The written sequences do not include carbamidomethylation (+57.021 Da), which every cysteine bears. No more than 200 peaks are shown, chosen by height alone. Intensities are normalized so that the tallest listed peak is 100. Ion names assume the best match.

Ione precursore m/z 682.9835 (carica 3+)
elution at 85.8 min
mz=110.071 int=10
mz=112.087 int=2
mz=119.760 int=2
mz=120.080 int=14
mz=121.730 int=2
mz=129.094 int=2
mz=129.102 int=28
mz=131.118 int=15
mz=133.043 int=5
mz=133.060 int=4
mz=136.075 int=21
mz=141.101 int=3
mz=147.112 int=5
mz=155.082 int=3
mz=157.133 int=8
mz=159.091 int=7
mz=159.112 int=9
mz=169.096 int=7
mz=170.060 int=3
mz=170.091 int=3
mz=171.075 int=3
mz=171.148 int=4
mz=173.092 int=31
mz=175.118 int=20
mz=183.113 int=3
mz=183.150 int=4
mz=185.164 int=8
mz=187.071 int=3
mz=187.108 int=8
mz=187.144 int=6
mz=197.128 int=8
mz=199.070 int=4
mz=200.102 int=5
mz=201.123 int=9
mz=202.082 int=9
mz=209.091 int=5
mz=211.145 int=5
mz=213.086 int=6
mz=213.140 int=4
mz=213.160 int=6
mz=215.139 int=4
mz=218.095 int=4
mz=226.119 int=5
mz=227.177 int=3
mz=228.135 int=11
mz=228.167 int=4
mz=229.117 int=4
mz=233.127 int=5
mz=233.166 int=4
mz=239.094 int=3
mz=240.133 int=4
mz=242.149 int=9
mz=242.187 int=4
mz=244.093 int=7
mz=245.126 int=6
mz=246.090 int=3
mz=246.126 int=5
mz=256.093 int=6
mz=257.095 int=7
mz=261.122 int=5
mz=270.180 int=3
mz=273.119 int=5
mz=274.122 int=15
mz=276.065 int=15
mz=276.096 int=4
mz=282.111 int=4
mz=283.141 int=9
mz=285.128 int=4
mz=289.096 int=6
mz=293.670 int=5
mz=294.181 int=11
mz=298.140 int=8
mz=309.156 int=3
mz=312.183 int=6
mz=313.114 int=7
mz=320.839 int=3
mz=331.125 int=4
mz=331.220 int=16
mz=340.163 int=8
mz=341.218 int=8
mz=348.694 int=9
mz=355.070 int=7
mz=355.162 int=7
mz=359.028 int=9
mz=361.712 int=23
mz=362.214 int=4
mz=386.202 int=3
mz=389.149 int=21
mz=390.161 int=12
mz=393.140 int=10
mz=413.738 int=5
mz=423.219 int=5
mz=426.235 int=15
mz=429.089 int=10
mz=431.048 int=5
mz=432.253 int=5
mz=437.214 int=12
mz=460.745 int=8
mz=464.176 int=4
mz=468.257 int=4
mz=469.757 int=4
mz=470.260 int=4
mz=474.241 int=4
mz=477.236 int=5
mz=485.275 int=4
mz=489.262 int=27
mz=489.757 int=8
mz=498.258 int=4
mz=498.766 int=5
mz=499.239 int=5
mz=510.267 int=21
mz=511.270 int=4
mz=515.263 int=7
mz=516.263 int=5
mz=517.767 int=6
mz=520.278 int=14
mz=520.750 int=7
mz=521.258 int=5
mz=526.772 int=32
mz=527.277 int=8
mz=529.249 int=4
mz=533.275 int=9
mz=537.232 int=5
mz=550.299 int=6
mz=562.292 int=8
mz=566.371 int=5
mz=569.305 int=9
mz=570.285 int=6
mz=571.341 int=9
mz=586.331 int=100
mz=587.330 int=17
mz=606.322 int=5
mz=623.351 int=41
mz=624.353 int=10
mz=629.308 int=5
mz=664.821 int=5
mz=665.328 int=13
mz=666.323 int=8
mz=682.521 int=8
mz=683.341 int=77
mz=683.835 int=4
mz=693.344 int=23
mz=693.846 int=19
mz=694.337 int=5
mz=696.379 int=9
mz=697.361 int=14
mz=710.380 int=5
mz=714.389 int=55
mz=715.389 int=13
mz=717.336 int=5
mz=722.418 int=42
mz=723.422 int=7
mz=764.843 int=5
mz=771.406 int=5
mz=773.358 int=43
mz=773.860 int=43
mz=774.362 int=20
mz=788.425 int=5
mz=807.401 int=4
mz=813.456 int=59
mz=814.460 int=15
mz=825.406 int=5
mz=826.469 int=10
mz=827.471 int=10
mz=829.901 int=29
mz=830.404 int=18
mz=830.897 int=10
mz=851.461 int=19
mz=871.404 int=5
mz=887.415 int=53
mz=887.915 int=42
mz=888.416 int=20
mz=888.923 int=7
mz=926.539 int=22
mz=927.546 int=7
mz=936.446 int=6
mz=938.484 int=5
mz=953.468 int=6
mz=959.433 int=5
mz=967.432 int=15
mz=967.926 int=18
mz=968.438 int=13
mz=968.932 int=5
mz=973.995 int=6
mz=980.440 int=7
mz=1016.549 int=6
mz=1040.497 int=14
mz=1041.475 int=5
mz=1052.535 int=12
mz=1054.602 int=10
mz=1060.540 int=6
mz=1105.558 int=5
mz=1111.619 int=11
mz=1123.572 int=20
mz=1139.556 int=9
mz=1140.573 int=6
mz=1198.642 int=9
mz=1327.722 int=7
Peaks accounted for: 112.09: R-NH3 immonium; 120.08: F immonium; 133.04: C(cam) immonium; 136.08: Y immonium; 175.12: y1; 246.13: a2; 274.12: b2; 289.10: int(CGA); 331.22: y2; 389.15: b3; 499.24: y8^2; 515.26: y4-H2O; 533.28: y4; 629.31: y10^2; 693.34: y12^2; 693.85: y12^2 13C; 764.84: y13-NH3^2; 773.36: y13^2; 773.86: y13^2 13C; 774.36: y13^2 13C2; 829.90: y14^2; 830.40: y14^2 13C; 887.42: y15^2; 887.92: y15^2 13C; 888.42: y15^2 13C2; 888.92: y15^2 13C3; 967.43: y16^2; 967.93: y16^2 13C; 980.44: y8-NH3
Candidate sequences: {"LCDICGAFLSVYDSDRR": "almost certain"}
Mass error: -0.6 ppm
Matched intensity: 24%
Bond coverage: 10 of 16
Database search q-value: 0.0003
Residues the ladder does not order: G6-A7, F8-L9, S10-D13, S14-D15

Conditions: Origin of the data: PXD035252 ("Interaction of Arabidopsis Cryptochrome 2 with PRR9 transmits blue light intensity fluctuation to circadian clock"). The specimen is from Arabidopsis thaliana. The protease here was trypsin. Precursors were fragmented using HCD; instrument: Orbitrap Fusion Lumos.